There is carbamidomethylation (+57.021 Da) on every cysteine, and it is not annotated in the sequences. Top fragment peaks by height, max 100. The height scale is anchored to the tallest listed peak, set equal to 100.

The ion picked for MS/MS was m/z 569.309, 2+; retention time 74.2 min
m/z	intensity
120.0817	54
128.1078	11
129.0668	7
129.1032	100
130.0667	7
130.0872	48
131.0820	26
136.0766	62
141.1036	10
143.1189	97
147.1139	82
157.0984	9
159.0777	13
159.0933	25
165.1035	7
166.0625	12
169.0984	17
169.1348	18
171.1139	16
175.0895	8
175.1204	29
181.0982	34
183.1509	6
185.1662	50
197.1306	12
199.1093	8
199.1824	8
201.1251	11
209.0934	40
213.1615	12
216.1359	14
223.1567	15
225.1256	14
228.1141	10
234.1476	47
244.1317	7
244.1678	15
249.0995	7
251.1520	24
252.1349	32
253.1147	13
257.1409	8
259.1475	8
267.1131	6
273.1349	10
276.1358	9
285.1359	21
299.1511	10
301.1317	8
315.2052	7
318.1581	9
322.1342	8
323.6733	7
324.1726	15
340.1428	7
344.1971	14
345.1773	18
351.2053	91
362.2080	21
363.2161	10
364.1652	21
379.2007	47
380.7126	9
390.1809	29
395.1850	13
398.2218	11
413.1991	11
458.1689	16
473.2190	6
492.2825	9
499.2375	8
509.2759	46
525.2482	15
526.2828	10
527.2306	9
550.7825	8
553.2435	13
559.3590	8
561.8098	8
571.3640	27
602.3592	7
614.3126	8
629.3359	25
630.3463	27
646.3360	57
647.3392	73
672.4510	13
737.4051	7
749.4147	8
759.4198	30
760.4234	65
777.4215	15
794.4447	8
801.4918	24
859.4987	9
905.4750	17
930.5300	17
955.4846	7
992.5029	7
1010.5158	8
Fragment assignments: 147.1139 y1, 234.1476 y2, 362.2080 y3, 509.2759 y4, 646.3360 y5, 323.6733 y5++, 759.4198 y6, 209.0934 b2, 379.2007 b4, 492.2825 b5, 129.1032 y1-H2O, 130.0872 y1-NH3, 216.1359 y2-H2O, 344.1971 y3-H2O, 345.1773 y3-NH3, 181.0982 a2, 252.1349 a3, 351.2053 a4, 398.2218 internal IHF, 413.1991 internal HFQ, 526.2828 internal IHFQ, 120.0817 imm F
Peptide: [-18.0106]-EPAVIHFQSK
Posterior probability: 75%
Could also be: none in contention
Measured neutral mass: 1136.603 Da

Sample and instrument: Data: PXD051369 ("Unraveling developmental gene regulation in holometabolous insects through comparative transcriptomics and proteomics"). The analysed material came from Bombyx mori. Proteolytic enzyme: trypsin. Acquired on Orbitrap Exploris 480 with HCD.